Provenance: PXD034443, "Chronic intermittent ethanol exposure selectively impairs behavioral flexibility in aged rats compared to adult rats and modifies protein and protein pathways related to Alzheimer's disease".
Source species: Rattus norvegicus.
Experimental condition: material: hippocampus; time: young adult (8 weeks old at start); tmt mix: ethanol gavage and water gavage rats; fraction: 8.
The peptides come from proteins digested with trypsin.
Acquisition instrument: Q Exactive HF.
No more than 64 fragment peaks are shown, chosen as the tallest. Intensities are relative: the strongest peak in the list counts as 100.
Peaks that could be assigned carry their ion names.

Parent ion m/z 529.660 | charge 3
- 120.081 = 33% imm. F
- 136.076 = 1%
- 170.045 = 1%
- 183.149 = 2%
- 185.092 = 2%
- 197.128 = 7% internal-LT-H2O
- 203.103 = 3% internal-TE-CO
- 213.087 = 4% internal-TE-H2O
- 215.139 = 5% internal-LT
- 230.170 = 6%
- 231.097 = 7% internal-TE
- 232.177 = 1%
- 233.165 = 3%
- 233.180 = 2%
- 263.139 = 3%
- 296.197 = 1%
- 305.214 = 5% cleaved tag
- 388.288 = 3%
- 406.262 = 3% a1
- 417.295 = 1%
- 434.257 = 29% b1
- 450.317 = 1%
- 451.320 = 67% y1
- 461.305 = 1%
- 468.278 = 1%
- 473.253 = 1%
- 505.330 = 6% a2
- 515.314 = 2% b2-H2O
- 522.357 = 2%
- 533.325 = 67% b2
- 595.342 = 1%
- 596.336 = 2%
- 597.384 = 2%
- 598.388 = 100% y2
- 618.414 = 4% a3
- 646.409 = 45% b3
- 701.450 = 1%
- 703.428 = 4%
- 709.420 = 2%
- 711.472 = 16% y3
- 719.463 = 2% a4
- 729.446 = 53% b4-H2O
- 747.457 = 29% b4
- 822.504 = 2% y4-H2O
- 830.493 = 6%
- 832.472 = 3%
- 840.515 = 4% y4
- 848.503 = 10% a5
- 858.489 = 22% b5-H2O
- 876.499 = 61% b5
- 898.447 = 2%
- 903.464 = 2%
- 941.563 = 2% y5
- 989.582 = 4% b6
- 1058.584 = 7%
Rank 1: (tmtpro)-EVLTEIFK(tmtpro), almost certain
Chemical formula: C62[13C]14H125N11[15N]4O20
Cleavages seen: 7 of 7